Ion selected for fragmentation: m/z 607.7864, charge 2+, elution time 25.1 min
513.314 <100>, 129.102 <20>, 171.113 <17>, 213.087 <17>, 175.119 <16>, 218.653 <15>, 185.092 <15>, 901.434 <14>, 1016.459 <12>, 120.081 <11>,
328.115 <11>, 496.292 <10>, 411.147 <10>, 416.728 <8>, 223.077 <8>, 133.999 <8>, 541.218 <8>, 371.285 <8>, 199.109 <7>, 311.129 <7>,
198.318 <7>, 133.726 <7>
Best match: TPDDGTDPQLR 85%; or something unlisted 15%
Mods: none
Chemical formula: C49H79N15O21
Mass error: +0.6 ppm
Matched intensity: 68%
Observed mass: 1213.558 Da
Termini: one end was not made by the enzyme
Residues whose order the peaks leave open: T1-P2, D4-D7, P8-L10
Interpreted peaks:
mz,ion
171.113,a_2
175.119,y_1
185.092,int(PD-CO)
199.109,b_2
213.087,int(PD)
328.115,int(PDD)
411.147,b_4-H2O
496.292,y_4-NH3
513.314,y_4
901.434,y_8
1016.459,y_9

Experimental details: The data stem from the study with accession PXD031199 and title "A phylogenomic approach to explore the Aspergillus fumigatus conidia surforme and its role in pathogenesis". Conditions of this sample: material: conidial surface peptides (trypsin shaving); medium: potato dextrose agar. Peptides were produced with trypsin as the protease. The measurements were made on Q Exactive HF.